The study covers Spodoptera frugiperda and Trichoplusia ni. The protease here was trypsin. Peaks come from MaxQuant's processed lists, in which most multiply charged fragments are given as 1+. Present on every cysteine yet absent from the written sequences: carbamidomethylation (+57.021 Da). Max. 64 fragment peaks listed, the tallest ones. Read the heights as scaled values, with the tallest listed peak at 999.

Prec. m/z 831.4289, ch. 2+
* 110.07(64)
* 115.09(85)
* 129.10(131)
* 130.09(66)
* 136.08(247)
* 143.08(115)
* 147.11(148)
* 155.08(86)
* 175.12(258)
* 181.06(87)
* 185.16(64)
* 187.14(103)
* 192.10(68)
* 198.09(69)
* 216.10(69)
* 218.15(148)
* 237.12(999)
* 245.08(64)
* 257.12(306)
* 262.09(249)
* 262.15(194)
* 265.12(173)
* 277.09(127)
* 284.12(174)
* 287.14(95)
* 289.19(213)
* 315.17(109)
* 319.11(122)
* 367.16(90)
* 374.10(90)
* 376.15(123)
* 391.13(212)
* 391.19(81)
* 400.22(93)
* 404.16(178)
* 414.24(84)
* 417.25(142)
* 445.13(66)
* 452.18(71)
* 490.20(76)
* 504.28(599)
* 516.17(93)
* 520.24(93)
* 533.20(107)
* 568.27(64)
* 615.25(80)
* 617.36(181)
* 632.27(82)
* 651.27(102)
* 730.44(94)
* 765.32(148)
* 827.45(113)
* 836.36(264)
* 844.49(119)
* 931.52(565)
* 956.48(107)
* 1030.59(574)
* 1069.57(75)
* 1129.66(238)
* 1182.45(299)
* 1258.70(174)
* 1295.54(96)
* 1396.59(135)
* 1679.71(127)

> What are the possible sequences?
AANM[+15.9949]EVVSNLISQAAK (confidence 99%)

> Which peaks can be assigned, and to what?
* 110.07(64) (none)
* 115.09(85) (a2)
* 129.10(131) (y1-H2O)
* 130.09(66) (y1-NH3)
* 136.08(247) (none)
* 143.08(115) (b2)
* 147.11(148) (y1)
* 155.08(86) (none)
* 175.12(258) (none)
* 181.06(87) (none)
* 185.16(64) (none)
* 187.14(103) (none)
* 192.10(68) (none)
* 198.09(69) (int SQ-H2O)
* 216.10(69) (int SQ)
* 218.15(148) (y2)
* 237.12(999) (none)
* 245.08(64) (none)
* 257.12(306) (b3)
* 262.09(249) (int NM[+15.9949])
* 262.15(194) (none)
* 265.12(173) (none)
* 277.09(127) (int M[+15.9949]E)
* 284.12(174) (none)
* 287.14(95) (int SQA)
* 289.19(213) (y3)
* 315.17(109) (int SNL)
* 319.11(122) (none)
* 367.16(90) (none)
* 374.10(90) (none)
* 376.15(123) (int M[+15.9949]EV)
* 391.13(212) (int NM[+15.9949]E)
* 391.19(81) (none)
* 400.22(93) (y4-NH3)
* 404.16(178) (b4)
* 414.24(84) (y8-NH3²⁺)
* 417.25(142) (y4)
* 445.13(66) (none)
* 452.18(71) (none)
* 490.20(76) (int NM[+15.9949]EV)
* 504.28(599) (y5)
* 516.17(93) (b5-NH3)
* 520.24(93) (none)
* 533.20(107) (b5)
* 568.27(64) (b6-CH4SO)
* 615.25(80) (b6-NH3)
* 617.36(181) (y6)
* 632.27(82) (b6)
* 651.27(102) (none)
* 730.44(94) (y7)
* 765.32(148) (none)
* 827.45(113) (none)
* 836.36(264) (none)
* 844.49(119) (y8)
* 931.52(565) (y9)
* 956.48(107) (none)
* 1030.59(574) (y10)
* 1069.57(75) (none)
* 1129.66(238) (y11)
* 1182.45(299) (none)
* 1258.70(174) (y12)
* 1295.54(96) (none)
* 1396.59(135) (none)
* 1679.71(127) (none)